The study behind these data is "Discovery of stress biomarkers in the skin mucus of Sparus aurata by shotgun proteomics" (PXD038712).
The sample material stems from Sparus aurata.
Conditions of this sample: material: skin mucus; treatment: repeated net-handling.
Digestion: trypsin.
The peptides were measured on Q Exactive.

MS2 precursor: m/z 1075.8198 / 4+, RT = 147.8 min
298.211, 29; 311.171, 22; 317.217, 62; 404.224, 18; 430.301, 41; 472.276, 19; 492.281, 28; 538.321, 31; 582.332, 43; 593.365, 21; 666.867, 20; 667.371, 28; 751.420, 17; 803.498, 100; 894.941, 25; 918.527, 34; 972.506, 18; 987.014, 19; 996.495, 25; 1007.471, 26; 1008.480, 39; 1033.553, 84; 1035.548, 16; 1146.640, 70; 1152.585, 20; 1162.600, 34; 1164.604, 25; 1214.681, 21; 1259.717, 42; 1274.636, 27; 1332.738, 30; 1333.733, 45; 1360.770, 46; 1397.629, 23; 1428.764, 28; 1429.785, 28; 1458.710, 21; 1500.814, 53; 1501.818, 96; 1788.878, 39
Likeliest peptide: LALYTAC(cam)GGVRPQQC(cam)LPVLLDVGTDNQTLLDDPLYIGLK
Chance of being right: 90%
Modified residues: carbamidomethylation on C7 and carbamidomethylation on C15
Error: +5.1 ppm
Explained intensity: 47%
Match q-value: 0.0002
Source protein: Malic enzyme (ME3, A0A671V5N0)
Organism: Sparus aurata
Fragment matches:
298.211, 29 "b3"; 311.171, 22 "?"; 317.217, 62 "y3"; 404.224, 18 "?"; 430.301, 41 "y4"; 472.276, 19 "?"; 492.281, 28 "?"; 538.321, 31 "int. PVLLD"; 582.332, 43 "?"; 593.365, 21 "y5"; 666.867, 20 "?"; 667.371, 28 "?"; 751.420, 17 "?"; 803.498, 100 "y7"; 894.941, 25 "b16(2+)"; 918.527, 34 "y8"; 972.506, 18 "?"; 987.014, 19 "?"; 996.495, 25 "?"; 1007.471, 26 "?"; 1008.480, 39 "?"; 1033.553, 84 "y9"; 1035.548, 16 "?"; 1146.640, 70 "y10"; 1152.585, 20 "?"; 1162.600, 34 "b11"; 1164.604, 25 "?"; 1214.681, 21 "?"; 1259.717, 42 "y11"; 1274.636, 27 "?"; 1332.738, 30 "?"; 1333.733, 45 "?"; 1360.770, 46 "y12"; 1397.629, 23 "?"; 1428.764, 28 "?"; 1429.785, 28 "?"; 1458.710, 21 "?"; 1500.814, 53 "?"; 1501.818, 96 "?"; 1788.878, 39 "b16"